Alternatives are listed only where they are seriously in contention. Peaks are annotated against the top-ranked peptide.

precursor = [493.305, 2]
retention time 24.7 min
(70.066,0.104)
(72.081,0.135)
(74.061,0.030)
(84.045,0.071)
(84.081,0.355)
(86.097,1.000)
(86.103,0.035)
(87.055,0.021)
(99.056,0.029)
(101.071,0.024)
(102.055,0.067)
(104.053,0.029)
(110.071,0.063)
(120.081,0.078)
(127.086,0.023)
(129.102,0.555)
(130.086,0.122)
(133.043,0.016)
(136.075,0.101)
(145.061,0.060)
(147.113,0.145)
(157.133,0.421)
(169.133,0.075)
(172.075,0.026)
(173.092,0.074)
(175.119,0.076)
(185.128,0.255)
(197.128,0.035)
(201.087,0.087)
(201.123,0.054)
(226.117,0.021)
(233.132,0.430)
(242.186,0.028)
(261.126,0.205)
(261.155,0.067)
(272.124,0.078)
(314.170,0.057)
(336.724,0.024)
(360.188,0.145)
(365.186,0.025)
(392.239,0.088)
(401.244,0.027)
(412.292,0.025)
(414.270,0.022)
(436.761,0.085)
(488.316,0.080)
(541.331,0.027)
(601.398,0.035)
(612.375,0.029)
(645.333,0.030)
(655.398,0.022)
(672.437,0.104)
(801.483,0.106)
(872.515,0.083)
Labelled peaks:
y1: 147.11
y2: 261.16
y4: 488.32
y5: 601.40
y6: 672.44
y6^2: 336.72
y7: 801.48
y7^2: 401.24
y8: 872.52
y8^2: 436.76
b2: 185.13
b3: 314.17
y1-H2O: 129.10
y1-NH3: 130.09
y7-H2O^2: 392.24
a2: 157.13
int. AE-CO: 173.09
int. AE: 201.09
int. LK: 242.19
int. AEA: 272.12
int. ALKV: 412.29
Imm-V: 72.08
Imm-E-H2O: 84.05
Imm-K-NH3: 84.08
Imm-L/I: 86.10
Imm-N: 87.06
Imm-E: 102.06
Rank 1: LAEALKVNK, almost certain
Chemical formula: C44H80N12O13
Monoisotopic mass: 984.5968 Da
Bonds covered: 7 of 8
Precursor neutral mass: 984.595 Da

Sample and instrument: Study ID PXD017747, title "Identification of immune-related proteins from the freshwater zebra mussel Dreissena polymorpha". Species: Dreissena polymorpha. enzyme=trypsin. Tandem mass spectra were obtained on Q Exactive HF.